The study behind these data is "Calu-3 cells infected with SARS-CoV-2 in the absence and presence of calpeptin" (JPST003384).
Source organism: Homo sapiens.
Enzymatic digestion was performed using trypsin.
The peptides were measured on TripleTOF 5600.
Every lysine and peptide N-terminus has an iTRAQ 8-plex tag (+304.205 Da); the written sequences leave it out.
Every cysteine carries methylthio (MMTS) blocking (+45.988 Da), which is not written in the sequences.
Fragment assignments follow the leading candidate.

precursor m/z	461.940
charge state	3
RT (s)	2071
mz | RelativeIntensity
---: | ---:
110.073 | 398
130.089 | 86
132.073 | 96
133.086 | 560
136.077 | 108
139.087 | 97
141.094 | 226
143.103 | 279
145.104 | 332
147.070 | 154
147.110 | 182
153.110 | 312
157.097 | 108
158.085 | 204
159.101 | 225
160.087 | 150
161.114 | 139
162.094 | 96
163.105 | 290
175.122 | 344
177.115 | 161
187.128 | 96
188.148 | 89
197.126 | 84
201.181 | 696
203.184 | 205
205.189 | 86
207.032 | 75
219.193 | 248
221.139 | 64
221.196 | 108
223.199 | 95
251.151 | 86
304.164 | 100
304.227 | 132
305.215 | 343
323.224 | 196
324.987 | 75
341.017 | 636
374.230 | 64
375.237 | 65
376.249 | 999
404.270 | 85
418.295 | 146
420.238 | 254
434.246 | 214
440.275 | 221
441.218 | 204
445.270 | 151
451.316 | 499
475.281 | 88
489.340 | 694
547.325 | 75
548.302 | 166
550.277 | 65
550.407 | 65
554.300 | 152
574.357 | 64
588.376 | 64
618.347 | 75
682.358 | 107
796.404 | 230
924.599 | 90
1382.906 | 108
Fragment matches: 175.122 (y_1) | 304.164 (y_2) | 441.218 (y_3) | 554.300 (y_4) | 682.358 (y_5) | 796.404 (y_6) | 376.249 (b_1) | 489.340 (b_2) | 110.073 (immonium H) | 305.215 (tag ion)
Proposed peptide: ALVNQLHER
Reliability: firm
Molecular formula: C53[13C]7H102N19[15N]O17
Share of listed intensity explained: 28%
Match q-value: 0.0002
Protein's organism: Homo sapiens
Neutral mass: 1382.798 Da
Order not fixed by the main ion series: none